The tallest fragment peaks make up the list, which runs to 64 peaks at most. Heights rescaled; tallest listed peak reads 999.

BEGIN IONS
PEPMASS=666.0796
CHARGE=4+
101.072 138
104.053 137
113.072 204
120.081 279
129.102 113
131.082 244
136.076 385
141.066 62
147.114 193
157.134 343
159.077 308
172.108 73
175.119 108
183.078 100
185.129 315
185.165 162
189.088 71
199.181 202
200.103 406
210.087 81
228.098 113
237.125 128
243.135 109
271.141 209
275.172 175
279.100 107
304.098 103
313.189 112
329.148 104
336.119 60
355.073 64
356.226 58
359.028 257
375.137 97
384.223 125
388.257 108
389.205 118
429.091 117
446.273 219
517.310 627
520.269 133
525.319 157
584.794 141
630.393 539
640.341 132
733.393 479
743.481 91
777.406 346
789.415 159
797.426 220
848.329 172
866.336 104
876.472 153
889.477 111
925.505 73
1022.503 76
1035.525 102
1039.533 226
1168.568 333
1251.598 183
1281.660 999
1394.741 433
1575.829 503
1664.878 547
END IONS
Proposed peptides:
- GTSTYDGMALAQAIIEYVHDHIGAK 99%
Molecular formula: C117H181N31O38S; Precursor error: -0.4 ppm; Matched intensity: 71%; Bond coverage: 16 of 24; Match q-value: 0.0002; Protein's organism: Bacillus subtilis; Neutral mass: 2660.289 Da; Residues whose order the peaks leave open: G1-T2, S3-A9, G23-A24
Peak annotations:
- 101.072: imm Q
- 104.053: imm M
- 129.102: y1-H2O
- 131.082: a2
- 136.076: imm Y
- 141.066: b2-H2O
- 147.114: y1
- 157.134: int. AL-CO
- 159.077: b2
- 172.108: int. AQ-CO
- 185.129: int. AL
- 189.088: int. TS
- 200.103: int. AQ
- 228.098: b3-H2O
- 243.135: int. IE
- 271.141: int. AQA
- 275.172: y3
- 279.100: int. YD
- 304.098: int. DGM
- 313.189: int. LAQ
- 329.148: b4-H2O
- 336.119: int. YDG
- 375.137: int. DGMA
- 384.223: int. ALAQ
- 388.257: y4
- 389.205: y7++
- 520.269: y9++
- 525.319: y5
- 584.794: y10++
- 640.341: y6
- 733.393: y13++
- 777.406: y7
- 797.426: y14++
- 866.336: b9-H2O
- 876.472: y8
- 889.477: y16++
- 1022.503: y9-NH3
- 1039.533: y9
- 1168.568: y10
- 1281.660: y11
- 1394.741: y12
- 1575.829: y14-H2O
- 1664.878: y15

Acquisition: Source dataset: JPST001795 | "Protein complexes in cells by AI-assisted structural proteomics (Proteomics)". Material from Bacillus subtilis subsp. subtilis str. 168 was analysed. The sample: strain: 168. Proteins were cut into peptides with trypsin. Spectra from Q Exactive.